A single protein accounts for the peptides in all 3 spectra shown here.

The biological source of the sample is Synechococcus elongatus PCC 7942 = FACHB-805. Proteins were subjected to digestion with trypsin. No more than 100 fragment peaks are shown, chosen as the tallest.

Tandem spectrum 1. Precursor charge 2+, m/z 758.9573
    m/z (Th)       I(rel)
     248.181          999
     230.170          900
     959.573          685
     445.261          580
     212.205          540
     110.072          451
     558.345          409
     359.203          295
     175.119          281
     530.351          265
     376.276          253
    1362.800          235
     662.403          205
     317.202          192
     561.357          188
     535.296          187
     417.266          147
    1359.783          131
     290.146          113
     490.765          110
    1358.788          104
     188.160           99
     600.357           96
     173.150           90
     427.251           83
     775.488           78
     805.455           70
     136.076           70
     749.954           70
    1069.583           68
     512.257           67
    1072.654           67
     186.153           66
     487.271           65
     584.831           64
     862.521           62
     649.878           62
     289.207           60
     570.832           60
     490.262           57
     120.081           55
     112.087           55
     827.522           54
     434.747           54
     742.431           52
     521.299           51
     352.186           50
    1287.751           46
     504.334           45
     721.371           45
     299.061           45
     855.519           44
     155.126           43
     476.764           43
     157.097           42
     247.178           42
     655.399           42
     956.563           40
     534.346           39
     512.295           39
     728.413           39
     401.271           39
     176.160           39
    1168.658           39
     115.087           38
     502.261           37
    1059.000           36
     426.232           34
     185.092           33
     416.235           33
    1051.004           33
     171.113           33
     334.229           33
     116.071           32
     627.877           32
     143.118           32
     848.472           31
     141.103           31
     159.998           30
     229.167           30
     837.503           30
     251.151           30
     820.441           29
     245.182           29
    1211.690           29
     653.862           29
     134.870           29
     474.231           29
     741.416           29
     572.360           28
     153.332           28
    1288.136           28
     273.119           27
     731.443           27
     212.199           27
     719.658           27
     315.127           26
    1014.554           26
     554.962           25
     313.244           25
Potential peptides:
- [TMT6plex]-SQLPSLTGQK[TMT6plex] (confidence 99%)
Annotated peaks: 230.170: tag ion, 289.207: a1, 317.202: b1, 376.276: y1, 417.266: a2, 426.232: internal QLPS, 427.251: b2-H2O, 445.261: b2, 504.334: y2, 530.351: a3, 558.345: b3, 561.357: y3, 655.399: b4, 662.403: y4, 742.431: b5, 749.954: p-H2O++, 775.488: y5, 827.522: a6, 837.503: b6-H2O, 855.519: b6, 862.521: y6, 956.563: b7, 959.573: y7, 1072.654: y8

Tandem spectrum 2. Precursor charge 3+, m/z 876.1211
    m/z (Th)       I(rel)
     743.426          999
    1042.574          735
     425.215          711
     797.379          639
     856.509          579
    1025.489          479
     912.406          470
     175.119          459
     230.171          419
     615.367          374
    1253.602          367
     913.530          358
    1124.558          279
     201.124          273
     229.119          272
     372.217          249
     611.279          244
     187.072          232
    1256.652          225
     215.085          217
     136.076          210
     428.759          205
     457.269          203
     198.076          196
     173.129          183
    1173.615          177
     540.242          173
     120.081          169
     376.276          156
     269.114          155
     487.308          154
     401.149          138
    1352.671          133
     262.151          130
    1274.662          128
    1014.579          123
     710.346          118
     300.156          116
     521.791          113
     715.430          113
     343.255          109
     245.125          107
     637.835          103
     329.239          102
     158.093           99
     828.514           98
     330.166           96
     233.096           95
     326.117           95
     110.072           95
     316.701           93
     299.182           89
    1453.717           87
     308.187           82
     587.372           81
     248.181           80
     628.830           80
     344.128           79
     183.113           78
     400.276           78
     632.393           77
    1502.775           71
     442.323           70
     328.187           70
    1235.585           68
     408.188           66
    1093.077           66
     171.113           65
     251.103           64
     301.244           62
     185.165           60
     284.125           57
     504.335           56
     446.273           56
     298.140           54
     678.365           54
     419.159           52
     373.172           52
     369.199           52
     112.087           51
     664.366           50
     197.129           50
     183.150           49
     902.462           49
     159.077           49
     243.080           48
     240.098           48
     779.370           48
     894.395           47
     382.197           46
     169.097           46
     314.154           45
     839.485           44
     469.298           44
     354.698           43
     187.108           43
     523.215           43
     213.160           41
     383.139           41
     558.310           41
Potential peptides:
- [TMT6plex]-LGSQQLGEMTVEVIDSVADYSR (confidence 90%)
Annotated peaks: 112.087: imm R-NH3, 136.076: imm Y, 158.093: y1-NH3, 159.077: internal GE-CO, 169.097: internal SV-H2O, 171.113: internal LG, 173.129: internal TV-CO, 175.119: y1, 183.113: internal TV-H2O, 185.165: internal VI-CO, 187.072: internal GE, 187.108: internal SV, 201.124: internal TV, 213.160: internal VI, 215.085: internal MT-H2O, 229.119: internal VE, 230.171: tag ion, 233.096: internal MT, 245.125: y2-NH3, 251.103: internal YS, 262.151: y2, 300.156: internal LGE, 328.187: internal VEV, 330.166: internal TVE, 343.255: b1, 373.172: internal DSVA, 400.276: b2, 408.188: y3-NH3, 419.159: internal GEMT, 425.215: y3, 469.298: b3-H2O, 487.308: b3, 523.215: y4-NH3, 540.242: y4, 587.372: a4, 611.279: y5, 615.367: b4, 710.346: y6, 715.430: a5, 743.426: b5, 779.370: y7-H2O, 797.379: y7, 828.514: a6, 839.485: b6-NH3, 856.509: b6, 894.395: y8-H2O, 912.406: y8, 913.530: b7, 1014.579: a8, 1025.489: y9, 1042.574: b8, 1124.558: y10, 1173.615: b9, 1235.585: y11-H2O, 1253.602: y11, 1256.652: b10-H2O, 1274.662: b10, 1352.671: y12, 1453.717: y13, 1502.775: b12

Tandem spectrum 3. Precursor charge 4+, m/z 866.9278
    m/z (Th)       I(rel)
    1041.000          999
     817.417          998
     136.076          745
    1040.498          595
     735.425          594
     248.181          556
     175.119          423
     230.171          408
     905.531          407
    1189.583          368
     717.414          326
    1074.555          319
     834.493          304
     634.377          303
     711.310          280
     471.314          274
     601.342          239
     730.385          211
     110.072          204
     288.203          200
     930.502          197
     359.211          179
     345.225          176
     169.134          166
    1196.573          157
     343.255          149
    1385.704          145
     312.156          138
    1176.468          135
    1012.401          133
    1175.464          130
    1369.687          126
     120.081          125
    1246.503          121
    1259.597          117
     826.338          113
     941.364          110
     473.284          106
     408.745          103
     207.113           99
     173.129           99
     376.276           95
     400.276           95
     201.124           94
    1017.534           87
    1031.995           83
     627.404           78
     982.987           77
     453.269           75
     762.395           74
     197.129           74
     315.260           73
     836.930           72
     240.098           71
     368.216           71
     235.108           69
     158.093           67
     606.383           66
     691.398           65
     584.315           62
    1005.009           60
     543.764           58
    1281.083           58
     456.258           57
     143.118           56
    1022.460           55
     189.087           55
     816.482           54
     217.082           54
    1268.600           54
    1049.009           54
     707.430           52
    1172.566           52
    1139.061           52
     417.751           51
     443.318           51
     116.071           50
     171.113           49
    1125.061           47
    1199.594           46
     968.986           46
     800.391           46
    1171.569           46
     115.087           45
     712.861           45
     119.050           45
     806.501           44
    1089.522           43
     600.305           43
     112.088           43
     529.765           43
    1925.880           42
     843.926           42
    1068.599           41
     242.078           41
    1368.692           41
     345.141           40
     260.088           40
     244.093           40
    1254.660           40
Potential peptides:
- [TMT6plex]-LGAYTVAYADDFRYEDPVDGSISEQQGIR (confidence 99%)
Annotated peaks: 112.088: imm R-NH3, 120.081: imm F, 136.076: imm Y, 143.118: internal VA-CO, 158.093: y1-NH3, 169.134: internal PV-CO, 171.113: internal VA, 173.129: internal TV-CO, 175.119: y1, 189.087: internal SE-CO, 197.129: internal PV, 201.124: internal TV, 207.113: internal AY-CO, 217.082: internal SE, 230.171: tag ion, 235.108: internal AY, 242.078: internal DGS-H2O, 260.088: internal DGS, 288.203: y2, 312.156: internal DPV, 315.260: a1, 343.255: b1, 345.141: internal SEQ, 345.225: y3, 400.276: b2, 443.318: a3, 456.258: y4-NH3, 471.314: b3, 473.284: y4, 584.315: y5-NH3, 601.342: y5, 606.383: a4, 634.377: b4, 707.430: a5, 717.414: b5-H2O, 730.385: y6, 735.425: b5, 800.391: y7-NH3, 806.501: a6, 816.482: b6-H2O, 817.417: y7, 834.493: b6, 836.930: b13++, 905.531: b7, 930.502: y8, 982.987: b15++, 1017.534: y9, 1040.498: b16++, 1041.000: b16++ iso1, 1068.599: b8, 1074.555: y10, 1171.569: y11-H2O, 1172.566: y11-NH3, 1189.583: y11, 1254.660: b10, 1259.597: b21-NH3++, 1369.687: b11, 1385.704: y13

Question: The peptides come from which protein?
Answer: phosphoglucomutase (alpha-D-glucose-1,6-bisphosphate-dependent) (Synpcc7942_0156, Q31RY1).

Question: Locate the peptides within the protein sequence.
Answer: LGSQQLGEMTVEVIDSVADYSR (166-187), SQLPSLTGQK (434-443), LGAYTVAYADDFRYEDPVDGSISEQQGIR (444-472).

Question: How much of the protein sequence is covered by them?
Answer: Sequence coverage is 11% (61 of 543 residues).